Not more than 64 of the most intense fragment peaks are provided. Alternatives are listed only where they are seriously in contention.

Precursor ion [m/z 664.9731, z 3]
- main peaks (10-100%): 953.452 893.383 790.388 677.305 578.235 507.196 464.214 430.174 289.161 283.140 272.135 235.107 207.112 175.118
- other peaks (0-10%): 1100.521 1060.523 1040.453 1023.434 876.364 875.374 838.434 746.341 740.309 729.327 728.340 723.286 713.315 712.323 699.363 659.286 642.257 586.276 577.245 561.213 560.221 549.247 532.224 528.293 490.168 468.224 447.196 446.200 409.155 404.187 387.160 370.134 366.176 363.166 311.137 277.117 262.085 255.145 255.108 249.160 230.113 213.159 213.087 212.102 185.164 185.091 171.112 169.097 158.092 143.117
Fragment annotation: 175.118 -> y1 | 289.161 -> y2 | 404.187 -> y3 | 507.196 -> y4 | 578.235 -> y5 | 677.305 -> y6 | 790.388 -> y7 | 953.452 -> y8 | 1100.521 -> y9 | 235.107 -> b2 | 363.166 -> b3 | 464.214 -> b4 | 746.341 -> b7 | 893.383 -> b8 | 1040.453 -> b9 | 158.092 -> y1-NH3 | 272.135 -> y2-NH3 | 387.160 -> y3-NH3 | 490.168 -> y4-NH3 | 560.221 -> y5-H2O | 561.213 -> y5-NH3 | 468.224 -> y8-H2O++ | 446.200 -> b4-H2O | 728.340 -> b7-H2O | 729.327 -> b7-NH3 | 875.374 -> b8-H2O | 876.364 -> b8-NH3 | 1023.434 -> b9-NH3 | 207.112 -> a2 | 659.286 -> precursor-NH3+++ | 143.117 -> internal VA-CO | 169.097 -> internal PA | 171.112 -> internal VA | 185.164 -> internal IV-CO | 212.102 -> internal QT-H2O | 213.159 -> internal IV | 230.113 -> internal QT | 262.085 -> internal NM[Oxidation] | 283.140 -> internal PAN | 311.137 -> internal FY | 409.155 -> internal NM[Oxidation]F | 430.174 -> internal PANM[Oxidation] | 577.245 -> internal PANM[Oxidation]F | 740.309 -> internal PANM[Oxidation]FY
Proposed sequence: YAQTPANM[Oxidation]FYIVACDNR (confident, 98%)
Mass error: +5.3 ppm; Bonds covered: 13 of 16; Organism: Homo sapiens; Observed mass: 1991.897 Da; Order not shown by the fragments: Y1-A2, P5-N7

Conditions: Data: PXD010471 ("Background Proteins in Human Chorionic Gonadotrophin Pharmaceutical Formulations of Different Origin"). The sample was prepared from Homo sapiens. Proteolysis was carried out with trypsin. Mass spectrometer Q Exactive, fragmentation HCD.